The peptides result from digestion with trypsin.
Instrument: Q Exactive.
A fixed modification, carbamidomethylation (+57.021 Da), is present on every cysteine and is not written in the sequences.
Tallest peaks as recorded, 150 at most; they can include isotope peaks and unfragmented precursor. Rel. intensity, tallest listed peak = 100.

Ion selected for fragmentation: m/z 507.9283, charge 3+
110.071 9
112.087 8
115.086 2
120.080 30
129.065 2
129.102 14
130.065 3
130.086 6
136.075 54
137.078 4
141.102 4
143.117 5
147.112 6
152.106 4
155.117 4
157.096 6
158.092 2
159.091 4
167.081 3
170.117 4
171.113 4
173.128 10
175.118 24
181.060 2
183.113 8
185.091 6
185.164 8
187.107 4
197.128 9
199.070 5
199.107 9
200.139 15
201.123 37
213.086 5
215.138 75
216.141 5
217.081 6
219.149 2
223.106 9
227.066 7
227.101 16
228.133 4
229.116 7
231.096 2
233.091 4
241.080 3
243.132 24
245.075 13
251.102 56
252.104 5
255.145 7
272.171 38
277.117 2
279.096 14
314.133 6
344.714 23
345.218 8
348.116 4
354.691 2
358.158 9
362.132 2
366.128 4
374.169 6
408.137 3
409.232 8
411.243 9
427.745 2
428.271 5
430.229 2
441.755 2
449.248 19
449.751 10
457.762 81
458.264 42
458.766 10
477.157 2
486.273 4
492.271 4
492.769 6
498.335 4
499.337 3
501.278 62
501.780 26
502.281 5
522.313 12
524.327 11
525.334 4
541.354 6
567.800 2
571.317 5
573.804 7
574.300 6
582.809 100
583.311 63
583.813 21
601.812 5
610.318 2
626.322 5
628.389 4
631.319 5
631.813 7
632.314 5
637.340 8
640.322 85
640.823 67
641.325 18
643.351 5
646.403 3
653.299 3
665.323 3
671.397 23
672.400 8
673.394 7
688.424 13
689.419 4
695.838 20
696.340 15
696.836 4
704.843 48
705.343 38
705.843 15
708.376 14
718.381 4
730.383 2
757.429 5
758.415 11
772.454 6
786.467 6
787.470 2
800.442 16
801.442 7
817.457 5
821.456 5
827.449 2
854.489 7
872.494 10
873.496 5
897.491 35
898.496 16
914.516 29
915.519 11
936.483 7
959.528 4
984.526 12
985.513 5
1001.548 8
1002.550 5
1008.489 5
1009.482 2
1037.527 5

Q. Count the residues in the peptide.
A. 12 residues long.

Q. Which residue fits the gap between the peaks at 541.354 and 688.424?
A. A difference of 147.070 is observed; it matches phenylalanine (F), residue mass 147.068.

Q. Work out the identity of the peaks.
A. 582.81: y9^2+, 640.32: y10^2+, 457.76: y7^2+, 215.14: a2, 640.82: y10^2+ isotope, 583.31: y9^2+ isotope, 501.28: y8^2+, 251.10: YS internal, 136.08: imm. Y, 704.84: y11^2+, 458.26: y7^2+ isotope, 705.34: y11^2+ isotope, 272.17: y2, 897.49: y7-NH3, 120.08: imm. F, 914.52: y7, 501.78: y8^2+ isotope, 243.13: b2, 175.12: y1, 671.40: y5-NH3, 344.71: y5^2+, 583.81: y9^2+ 2nd isotope, 695.84: y11-H2O^2+, 449.25: y7-NH3^2+, 641.33: y10^2+ 2nd isotope, 227.10: PE internal, 898.50: y7-NH3 isotope, 800.44: y6-NH3, 696.34: y11-H2O^2+ isotope, 705.84: y11^2+ 2nd isotope, 279.10: DY internal, 688.42: y5, 245.08: ED internal, 984.53: y8-NH3, 524.33: y4-NH3, 915.52: y7 isotope, 449.75: y7-NH3^2+ isotope, 458.77: y7^2+ 2nd isotope, 358.16: b3, 199.11: PE-CO internal, 411.24: y3-NH3, 223.11: YS-CO internal, 345.22: y5^2+ isotope, 1001.55: y8, 409.23: y6^2+, 672.40: y5-NH3 isotope, 112.09: imm. R-NH3, 573.80: y9-H2O^2+, 255.15: y2-NH3, 801.44: y6-NH3 isotope, 227.07: ED-H2O internal, 631.81: y10-NH3^2+, 374.17: PEF internal, 314.13: SPE internal, 157.10: SP-CO internal, 492.77: y8-NH3^2+, 185.09: SP internal, 217.08: ED-CO internal, 541.35: y4, 502.28: y8^2+ 2nd isotope, 632.31: y10-NH3^2+ isotope, 1002.55: y8 isotope, 428.27: y3, 216.14: a2 isotope, 252.10: YS internal isotope, 817.46: y6, 643.35: PEFLR internal, 631.32: y10-H2O^2+, 233.09: YS-H2O internal, 137.08: imm. Y isotope, 492.27: y8-H2O^2+, 696.84: y11-H2O^2+ 2nd isotope, 525.33: y4-NH3 isotope, 366.13: DYS internal, 348.12: DYS-H2O internal, 167.08: SP-H2O internal, 408.14: EDY internal, 665.32: b11-H2O^2+, 158.09: y1-NH3, 277.12: EF internal

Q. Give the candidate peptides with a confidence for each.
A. LEDYSPEFLRPR (99%)

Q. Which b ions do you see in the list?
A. b2 and b3.

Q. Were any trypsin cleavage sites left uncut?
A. Count: 0.

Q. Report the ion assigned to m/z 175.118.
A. mz=175.118; ion=y1; description=the last residue (R), charge 1+

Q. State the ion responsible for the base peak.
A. What appears at m/z 582.809 is y9^2+, namely the last 9 residues (YSPEFLRPR), charge 2+.